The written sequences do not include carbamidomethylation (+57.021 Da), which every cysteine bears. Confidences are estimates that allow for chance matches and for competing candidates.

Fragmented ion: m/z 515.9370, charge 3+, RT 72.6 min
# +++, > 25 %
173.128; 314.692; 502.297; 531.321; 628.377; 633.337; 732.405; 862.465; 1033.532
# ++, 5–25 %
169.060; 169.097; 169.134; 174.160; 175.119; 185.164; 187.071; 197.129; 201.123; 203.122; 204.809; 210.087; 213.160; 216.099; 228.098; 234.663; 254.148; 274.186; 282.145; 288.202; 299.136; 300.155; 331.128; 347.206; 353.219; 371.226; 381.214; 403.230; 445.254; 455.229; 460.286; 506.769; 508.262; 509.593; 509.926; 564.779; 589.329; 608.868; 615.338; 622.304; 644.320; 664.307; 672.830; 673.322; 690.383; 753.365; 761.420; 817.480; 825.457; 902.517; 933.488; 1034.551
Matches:
1. GSTAPVGGGSFPAITAR (confidence 99%)
Mods: none
Share of listed intensity explained: 30%
Backbone bonds with an ion: 8 of 16
Order taken from the database: G1-A4, P5-V6, S10-F11, T15-A16
Annotation: 175.119 -> y1, 228.098 -> b3-H2O, 254.148 -> internal PVG, 299.136 -> b4-H2O, 314.692 -> y6++, 347.206 -> y3, 460.286 -> y4, 508.262 -> y11-H2O++, 509.926 -> prec-H2O+++, 531.321 -> y5, 615.338 -> y13++, 628.377 -> y6, 753.365 -> b10-H2O, 862.465 -> y8, 1033.532 -> y11

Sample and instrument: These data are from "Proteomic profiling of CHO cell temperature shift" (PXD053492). Sample species: Cricetulus griseus. Sample details: strain: CHO-K1 (monoclonal antibody producing); material: cells; medium: SFM-II; treatment: temperature shift to 31 °C. Protease: trypsin. MS/MS on Orbitrap Eclipse, fragmentation by HCD.